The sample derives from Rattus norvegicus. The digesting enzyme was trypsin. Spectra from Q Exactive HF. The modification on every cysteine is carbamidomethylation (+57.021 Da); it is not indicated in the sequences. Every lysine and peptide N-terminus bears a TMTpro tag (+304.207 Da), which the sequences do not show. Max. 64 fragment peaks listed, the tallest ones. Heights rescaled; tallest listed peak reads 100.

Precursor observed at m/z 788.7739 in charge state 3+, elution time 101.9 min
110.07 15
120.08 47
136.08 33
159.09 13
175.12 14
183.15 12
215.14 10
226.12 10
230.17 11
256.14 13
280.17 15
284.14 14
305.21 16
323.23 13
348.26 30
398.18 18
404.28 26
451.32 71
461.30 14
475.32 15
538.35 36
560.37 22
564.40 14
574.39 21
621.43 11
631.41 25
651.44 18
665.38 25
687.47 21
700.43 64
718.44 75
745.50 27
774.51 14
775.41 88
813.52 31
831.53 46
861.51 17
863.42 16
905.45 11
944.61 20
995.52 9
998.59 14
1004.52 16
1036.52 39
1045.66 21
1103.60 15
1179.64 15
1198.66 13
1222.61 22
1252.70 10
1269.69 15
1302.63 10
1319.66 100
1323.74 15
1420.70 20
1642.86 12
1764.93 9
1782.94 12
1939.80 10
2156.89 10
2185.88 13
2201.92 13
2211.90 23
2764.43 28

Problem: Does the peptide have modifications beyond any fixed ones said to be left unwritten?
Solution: No, nothing to report.

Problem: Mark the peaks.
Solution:
175.12 → y1+ +R
775.41 → y7+
1036.52 → y9+ +NF
1222.61 → y10+ +W
1319.66 → y11+ +P
1420.70 → y12+ +T
404.28 → b1+ +V
461.30 → b2+ +G
560.37 → b3+ +V
631.41 → b4+ +A
718.44 → b5+ +S
831.53 → b6+ +I
944.61 → b7+ +I
1045.66 → b8+ +T
905.45 → y8-NH3+
1302.63 → y11-NH3+
700.43 → b5-H2O+
813.52 → b6-H2O+
215.14 → IT internal
256.14 → PW-CO internal
284.14 → PW internal
398.18 → PWN internal
120.08 → Imm-F
159.09 → Imm-W
305.21 → cleaved tag

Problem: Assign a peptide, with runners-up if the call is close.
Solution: VGVASIITPWNFPSAMITR
Reliability: 0.99

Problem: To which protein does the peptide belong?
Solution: Succinate-semialdehyde dehydrogenase, mitochondrial (Aldh5a1, P51650), residues 183 to 201.